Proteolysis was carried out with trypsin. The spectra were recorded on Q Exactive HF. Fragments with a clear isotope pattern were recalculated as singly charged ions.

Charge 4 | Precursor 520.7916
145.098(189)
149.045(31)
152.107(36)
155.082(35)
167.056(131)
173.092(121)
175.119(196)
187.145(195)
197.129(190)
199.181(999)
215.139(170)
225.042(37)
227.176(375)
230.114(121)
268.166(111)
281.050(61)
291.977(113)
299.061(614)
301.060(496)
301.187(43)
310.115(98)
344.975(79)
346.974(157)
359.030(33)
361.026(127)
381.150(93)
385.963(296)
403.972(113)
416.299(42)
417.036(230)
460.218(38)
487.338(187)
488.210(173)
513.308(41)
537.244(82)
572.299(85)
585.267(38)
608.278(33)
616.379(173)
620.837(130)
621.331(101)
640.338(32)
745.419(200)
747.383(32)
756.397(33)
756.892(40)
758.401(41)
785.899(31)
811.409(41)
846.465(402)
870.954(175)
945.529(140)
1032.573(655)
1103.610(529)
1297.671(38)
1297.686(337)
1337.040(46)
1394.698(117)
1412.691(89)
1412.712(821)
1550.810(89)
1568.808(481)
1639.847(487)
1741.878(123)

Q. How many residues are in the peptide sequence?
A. It contains 20 residues.

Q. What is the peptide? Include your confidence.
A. LILTAGVN(deam)GHASVTEEALKR
Posterior probability: 0.98

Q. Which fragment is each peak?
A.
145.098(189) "int(TA-CO)"
149.045(31) "unknown"
152.107(36) "unknown"
155.082(35) "int(TA-H2O)"
167.056(131) "unknown"
173.092(121) "int(TA)"
175.119(196) "y(1)"
187.145(195) "int(LT-CO)"
197.129(190) "int(LT-H2O)"
199.181(999) "a(2)"
215.139(170) "int(LT)"
225.042(37) "unknown"
227.176(375) "b(2)"
230.114(121) "int(TAG)"
268.166(111) "unknown"
281.050(61) "unknown"
291.977(113) "unknown"
299.061(614) "unknown"
301.060(496) "unknown"
301.187(43) "unknown"
310.115(98) "int(N(deam)GH)"
344.975(79) "unknown"
346.974(157) "unknown"
359.030(33) "unknown"
361.026(127) "unknown"
381.150(93) "int(N(deam)GHA)"
385.963(296) "unknown"
403.972(113) "unknown"
416.299(42) "y(3)"
417.036(230) "unknown"
460.218(38) "unknown"
487.338(187) "y(4)"
488.210(173) "unknown"
513.308(41) "unknown"
537.244(82) "unknown"
572.299(85) "unknown"
585.267(38) "unknown"
608.278(33) "unknown"
616.379(173) "y(5)"
620.837(130) "y(11)(2+)"
621.331(101) "unknown"
640.338(32) "y(12)-H2O(2+)"
745.419(200) "y(6)"
747.383(32) "y(14)-H2O(2+)"
756.397(33) "y(14)(2+)"
756.892(40) "y(14)(2+)+i"
758.401(41) "unknown"
785.899(31) "unknown"
811.409(41) "y(16)-H2O(2+)"
846.465(402) "y(7)"
870.954(175) "y(17)(2+)"
945.529(140) "y(8)"
1032.573(655) "y(9)"
1103.610(529) "y(10)"
1297.671(38) "unknown"
1297.686(337) "y(12)"
1337.040(46) "unknown"
1394.698(117) "y(13)-H2O"
1412.691(89) "unknown"
1412.712(821) "y(13)"
1550.810(89) "y(15)-H2O"
1568.808(481) "y(15)"
1639.847(487) "y(16)"
1741.878(123) "unknown"

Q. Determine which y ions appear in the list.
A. y1, y3, y4, y5, y6, y7, y8, y9, y10, y11, y12, y13, y14, y15, y16 and y17.